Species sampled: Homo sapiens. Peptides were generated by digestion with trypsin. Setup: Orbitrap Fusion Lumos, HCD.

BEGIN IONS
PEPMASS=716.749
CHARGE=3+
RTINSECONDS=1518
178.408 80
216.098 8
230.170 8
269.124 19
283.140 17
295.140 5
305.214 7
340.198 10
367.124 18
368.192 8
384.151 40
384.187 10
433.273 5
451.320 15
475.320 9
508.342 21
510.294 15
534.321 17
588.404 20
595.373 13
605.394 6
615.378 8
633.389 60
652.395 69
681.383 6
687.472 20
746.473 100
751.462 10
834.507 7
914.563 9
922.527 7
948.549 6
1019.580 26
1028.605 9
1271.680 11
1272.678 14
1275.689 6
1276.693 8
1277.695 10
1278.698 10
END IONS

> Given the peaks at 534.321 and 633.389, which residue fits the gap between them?
Gap 99.068: valine (V), residue mass 99.068.

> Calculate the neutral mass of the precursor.
Neutral mass: 2147.225 Da; formula: (m/z − 1.00728) × 3.

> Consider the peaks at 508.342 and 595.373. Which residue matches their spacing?
The separation is 87.031, consistent with serine (S) at residue mass 87.032.

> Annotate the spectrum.
451.320 = y1 +K(tmtpro), 508.342 = y2 +G, 595.373 = y3 +S, 652.395 = y4 +G, 751.462 = y5 +V, 922.527 = y7 +GN, 1019.580 = y8 +P, 510.294 = y8++, 433.273 = b2 +(tmtpro)-GA, 534.321 = b3 +T, 633.389 = b4 +V, 746.473 = b5 +L, 914.563 = b7 +PA, 1028.605 = b8 +N, 615.378 = b4-H2O, 605.394 = a4, 216.098 = int NT, 269.124 = int PGN, 283.140 = int PAN, 368.192 = int PGNV, 384.187 = int PANT, 305.214 = whole tag

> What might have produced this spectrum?
  (tmtpro)-GATVLPANTPGNVGSGK(tmtpro) | 99%